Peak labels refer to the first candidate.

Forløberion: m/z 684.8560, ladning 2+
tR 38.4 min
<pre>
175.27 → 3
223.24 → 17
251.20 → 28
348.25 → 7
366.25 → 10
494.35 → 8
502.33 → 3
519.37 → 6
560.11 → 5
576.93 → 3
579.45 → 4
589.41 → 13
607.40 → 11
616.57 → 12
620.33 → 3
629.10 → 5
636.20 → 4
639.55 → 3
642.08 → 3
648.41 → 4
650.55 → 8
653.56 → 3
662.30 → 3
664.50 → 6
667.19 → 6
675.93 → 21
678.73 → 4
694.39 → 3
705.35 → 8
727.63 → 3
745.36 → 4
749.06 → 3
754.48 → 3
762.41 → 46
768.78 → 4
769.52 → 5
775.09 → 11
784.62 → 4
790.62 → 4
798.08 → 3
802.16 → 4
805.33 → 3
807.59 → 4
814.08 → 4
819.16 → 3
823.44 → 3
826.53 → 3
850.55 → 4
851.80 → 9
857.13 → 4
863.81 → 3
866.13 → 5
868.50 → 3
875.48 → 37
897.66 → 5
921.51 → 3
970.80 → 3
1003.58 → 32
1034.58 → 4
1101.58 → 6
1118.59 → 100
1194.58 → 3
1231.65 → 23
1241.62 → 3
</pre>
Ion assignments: y1+ at 175.27, a2+ at 223.24, b2+ at 251.20, b3-H2O+ at 348.25, b3+ at 366.25, b4+ at 494.35, y4+ at 519.37, a5+ at 579.45, b5-H2O+ at 589.41, b5+ at 607.40, y11++ at 616.57, y5+ at 648.41, b6+ at 664.50, prec-H2O++ at 675.93, y6+ at 705.35, y7-NH3+ at 745.36, y7+ at 762.41, b8+ at 850.55, y8+ at 875.48, b9+ at 921.51, y9+ at 1003.58, b10+ at 1034.58, y10-NH3+ at 1101.58, y10+ at 1118.59, b11+ at 1194.58, y11+ at 1231.65
Proposed peptide: HLDKLGGEALC(+57.02)R, 99%
PTMs: carbamidomethylation on C11; Theoretical neutral mass: 1367.6980 Da; Cleavages seen: 11 of 11; Source protein: Hemoglobin subunit alpha-D-like (LOC140702511, A0ABM5EZL1); Taxon: Pogona vitticeps; Observed mass: 1367.697 Da

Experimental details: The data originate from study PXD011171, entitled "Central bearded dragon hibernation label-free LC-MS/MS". The sample is from Pogona vitticeps. Proteins were proteolysed with trypsin. Instrument: Orbitrap Fusion Lumos. Fragment m/z values are accurate only to about 0.5.